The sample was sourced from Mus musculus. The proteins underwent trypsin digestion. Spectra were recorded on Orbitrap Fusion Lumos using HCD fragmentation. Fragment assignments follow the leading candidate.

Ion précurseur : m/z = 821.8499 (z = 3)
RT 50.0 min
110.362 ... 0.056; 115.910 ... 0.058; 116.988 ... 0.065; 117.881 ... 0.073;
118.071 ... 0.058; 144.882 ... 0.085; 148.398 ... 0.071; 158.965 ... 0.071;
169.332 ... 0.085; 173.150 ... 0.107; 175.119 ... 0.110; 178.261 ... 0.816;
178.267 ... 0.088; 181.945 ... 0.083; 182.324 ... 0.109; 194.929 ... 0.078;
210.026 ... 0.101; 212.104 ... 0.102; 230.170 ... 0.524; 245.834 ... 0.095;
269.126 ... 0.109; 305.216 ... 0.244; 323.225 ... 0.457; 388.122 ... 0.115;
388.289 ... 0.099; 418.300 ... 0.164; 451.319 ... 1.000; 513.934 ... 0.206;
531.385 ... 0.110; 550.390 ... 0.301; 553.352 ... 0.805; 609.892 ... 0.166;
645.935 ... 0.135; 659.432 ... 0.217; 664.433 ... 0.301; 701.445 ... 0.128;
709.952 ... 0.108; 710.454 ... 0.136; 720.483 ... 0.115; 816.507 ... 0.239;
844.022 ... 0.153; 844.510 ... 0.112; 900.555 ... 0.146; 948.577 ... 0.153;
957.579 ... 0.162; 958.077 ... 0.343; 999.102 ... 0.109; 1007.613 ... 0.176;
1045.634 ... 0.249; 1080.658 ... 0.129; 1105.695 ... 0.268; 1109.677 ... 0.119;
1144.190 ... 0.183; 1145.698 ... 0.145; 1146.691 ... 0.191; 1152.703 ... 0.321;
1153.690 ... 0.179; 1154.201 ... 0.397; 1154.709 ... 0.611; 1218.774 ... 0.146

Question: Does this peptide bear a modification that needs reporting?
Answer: Yes. Modification list: a TMTpro tag on the N-terminus, a TMTpro tag on K2 and a TMTpro tag on K14.

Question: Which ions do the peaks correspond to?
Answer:
PNG internal 269.13
tag ion 305.22
y1+ 451.32
y2+ 550.39
b4++ 553.35
b5++ 609.89
b6++ 659.43
y3+ 664.43
b7-NH3++ 701.45
b7++ 709.95
b7++ 13C 710.45
b10++ 844.02
b11++ 900.56
y6+ 948.58
b12++ 957.58
b12++ 13C 958.08
y7+ 1045.63
b4+ 1105.70
y8+ 1146.69
b5+ 1218.77

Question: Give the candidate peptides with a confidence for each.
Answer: (+304.21)-RK(+304.21)PDIVTPNGLNVK(+304.21), 99%

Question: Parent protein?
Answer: Glycogen [starch] synthase, muscle (Gys1, Q9Z1E4), residues 272 to 285.

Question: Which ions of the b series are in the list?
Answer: b4, b5, b6, b7, b10, b11 and b12.

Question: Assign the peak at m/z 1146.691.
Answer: It is y8+ at m/z 1146.691: the last 8 residues (TPNGLNVK), charge 1+.